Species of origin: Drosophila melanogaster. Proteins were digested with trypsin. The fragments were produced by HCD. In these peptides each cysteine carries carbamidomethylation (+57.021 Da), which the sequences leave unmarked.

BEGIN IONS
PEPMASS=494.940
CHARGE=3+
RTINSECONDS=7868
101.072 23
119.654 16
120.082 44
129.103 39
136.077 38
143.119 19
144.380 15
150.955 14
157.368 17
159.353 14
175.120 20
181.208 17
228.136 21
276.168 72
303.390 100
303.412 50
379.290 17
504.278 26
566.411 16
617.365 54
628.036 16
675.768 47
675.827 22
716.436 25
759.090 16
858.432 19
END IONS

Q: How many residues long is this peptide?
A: The peptide is 12 residues long.

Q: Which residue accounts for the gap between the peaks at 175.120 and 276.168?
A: Subtraction gives 101.048, which matches the residue mass of threonine (T) (101.048).

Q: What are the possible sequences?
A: VQTFYQVLIDTR
Confidence: near certain
Alternatives: none close

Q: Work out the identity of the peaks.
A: y2 (276.168), y5 (617.365), imm F (120.082), imm Y (136.077), y4 (504.278), y6 (716.436), imm Q (101.072), b2 (228.136), y1 (175.120)

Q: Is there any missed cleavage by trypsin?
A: Zero missed sites.

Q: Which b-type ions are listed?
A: b2.

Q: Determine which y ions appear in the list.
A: y1, y2, y4, y5 and y6.